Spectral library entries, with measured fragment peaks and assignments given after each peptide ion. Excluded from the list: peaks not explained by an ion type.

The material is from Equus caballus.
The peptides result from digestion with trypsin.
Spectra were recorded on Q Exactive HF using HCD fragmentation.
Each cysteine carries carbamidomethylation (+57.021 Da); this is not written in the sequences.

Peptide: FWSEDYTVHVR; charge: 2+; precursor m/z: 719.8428
159.092 ... 23 "W immonium"
173.129 ... 2 "int. TV-CO"
175.117 ... 10 "y1"
201.123 ... 2 "int. TV"
274.188 ... 4 "y2"
306.160 ... 36 "a2"
334.156 ... 18 "b2"
394.221 ... 2 "y3-NH3"
403.176 ... 2 "b3-H2O"
411.246 ... 12 "y3"
421.190 ... 2 "b3"
510.315 ... 5 "y4"
518.189 ... 1 "int. WSED"
532.219 ... 2 "b4-H2O"
544.269 ... 2 "y9-H2O 2+"
553.272 ... 5 "y9 2+"
611.363 ... 9 "y5"
637.795 ... 5 "y10-NH3 2+"
646.312 ... 3 "y10 2+"
774.429 ... 22 "y6"
872.425 ... 1 "y7-NH3"
889.452 ... 19 "y7"
1000.495 ... 2 "y8-H2O"
1001.477 ... 1 "y8-NH3"
1018.496 ... 20 "y8"
1087.520 ... 5 "y9-H2O"
1088.498 ... 6 "y9-NH3"
1105.528 ... 100 "y9"
1291.591 ... 6 "y10"
Est. probability: 0.99